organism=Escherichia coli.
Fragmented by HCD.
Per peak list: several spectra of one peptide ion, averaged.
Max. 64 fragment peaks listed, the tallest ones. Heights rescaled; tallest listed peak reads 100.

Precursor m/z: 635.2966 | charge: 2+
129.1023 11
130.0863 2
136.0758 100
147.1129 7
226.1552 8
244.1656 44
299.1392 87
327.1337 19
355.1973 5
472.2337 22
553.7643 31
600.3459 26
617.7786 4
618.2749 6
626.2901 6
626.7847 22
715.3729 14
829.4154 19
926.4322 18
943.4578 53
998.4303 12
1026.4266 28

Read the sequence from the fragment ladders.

The neutral mass calculated from the precursor m/z 635.2966 and charge 2+ is 1268.579 Da.

y-ion ladder, read starting at the C-terminus, from H2O plus a proton (19.018):
y1 147.1129: +128.0951 = K
y2 244.1656: +97.0527 = P
y(n) 600.3459: +356.1803 = an unresolved gap
y(n) 715.3729: +115.0270 = D
y(n) 829.4154: +114.0425 = N
y(n) 943.4578: +114.0424 = N
Gap between the last y ion and the whole peptide (MH+): 326.13 = tentatively Y + Y

For the b series, read from the N-terminus and start from a proton (1.007):
b2 327.1337: +326.1264 = tentatively Y + Y
b(n) 1026.4266: +699.2929 = an unresolved gap
MH+ less water exceeds the last b ion by 225.15, corresponding to a gap that may be K + P (this step gives no order)

The steps fix [326.1264 Da]NND[356.1803 Da]PK, where a mass stands for residues that they leave open.

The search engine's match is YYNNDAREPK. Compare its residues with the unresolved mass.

326.1264 = YY (calculated 326.127)
356.1803 = ARE (calculated 356.181)
The whole peptide comes to 1268.579 Da, against 1268.579 measured.

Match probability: 99%
Assigned peaks: 129.10 is y1-H2O | 130.09 is y1-NH3 | 136.08 is Y immonium | 147.11 is y1 | 226.16 is y2-H2O | 244.17 is y2 | 299.14 is a2 | 327.13 is b2 | 355.20 is y3-H2O | 472.23 is y8(2+) | 553.76 is y9(2+) | 600.35 is y5 | 626.29 is precursor-H2O(2+) | 626.78 is precursor-NH3(2+) | 715.37 is y6 | 829.42 is y7 | 926.43 is y8-NH3 | 943.46 is y8 | 998.43 is a8 | 1026.43 is b8